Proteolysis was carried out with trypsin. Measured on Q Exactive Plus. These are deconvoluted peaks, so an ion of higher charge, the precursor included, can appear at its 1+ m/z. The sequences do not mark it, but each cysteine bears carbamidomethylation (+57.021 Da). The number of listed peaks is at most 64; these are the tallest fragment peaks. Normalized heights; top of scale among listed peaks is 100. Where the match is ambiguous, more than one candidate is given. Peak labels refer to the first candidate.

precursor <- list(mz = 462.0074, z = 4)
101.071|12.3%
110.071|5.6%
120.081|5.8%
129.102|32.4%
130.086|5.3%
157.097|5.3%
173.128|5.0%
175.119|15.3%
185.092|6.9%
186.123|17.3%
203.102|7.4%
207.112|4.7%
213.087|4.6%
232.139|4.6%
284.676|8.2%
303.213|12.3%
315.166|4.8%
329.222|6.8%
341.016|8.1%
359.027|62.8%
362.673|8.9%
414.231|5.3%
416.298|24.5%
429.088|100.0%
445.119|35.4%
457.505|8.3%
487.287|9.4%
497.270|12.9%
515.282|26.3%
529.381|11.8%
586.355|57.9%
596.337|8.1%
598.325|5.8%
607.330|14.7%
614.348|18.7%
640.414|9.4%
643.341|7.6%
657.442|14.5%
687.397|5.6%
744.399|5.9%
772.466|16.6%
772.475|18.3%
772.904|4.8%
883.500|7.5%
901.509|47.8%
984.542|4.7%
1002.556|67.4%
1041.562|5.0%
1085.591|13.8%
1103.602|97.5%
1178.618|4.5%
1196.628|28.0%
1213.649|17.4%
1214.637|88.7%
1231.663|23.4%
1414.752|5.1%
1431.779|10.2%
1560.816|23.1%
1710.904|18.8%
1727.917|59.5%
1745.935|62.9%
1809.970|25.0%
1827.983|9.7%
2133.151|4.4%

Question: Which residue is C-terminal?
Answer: R, that is, arginine.

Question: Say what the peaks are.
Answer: y1 +R 175.119, y2 +K 303.213, y3 +L 416.298, y4 +I 529.381, y5 +Q 657.442, y5 2+ 329.222, y6 +D 772.466, y7 +E 901.509, y8 +T 1002.556, y9 +T 1103.602, y10 +Q 1231.663, y12 +TV 1431.779, y13 +E 1560.816, y15 +GK 1745.935, b2 +VG 157.097, b4 +KE 414.231, b5 +T 515.282, b6 +V 614.348, y5-NH3 640.414, y7-H2O 883.500, y8-H2O 984.542, y9-H2O 1085.591, y10-H2O 1213.649, y10-NH3 1214.637, y10-H2O 2+ 607.330, y12-NH3 1414.752, y15-H2O 1727.917, b5-H2O 497.270, b6-H2O 596.337, a2 129.102, a5 487.287, a6 586.355, parent-H2O 4+ 457.505, internal TT-H2O 185.092, internal GK 186.123, internal TT 203.102, internal GKE 315.166, imm. Q 101.071

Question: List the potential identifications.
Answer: VGKETVQTTEDQILKR (almost certain, 99%)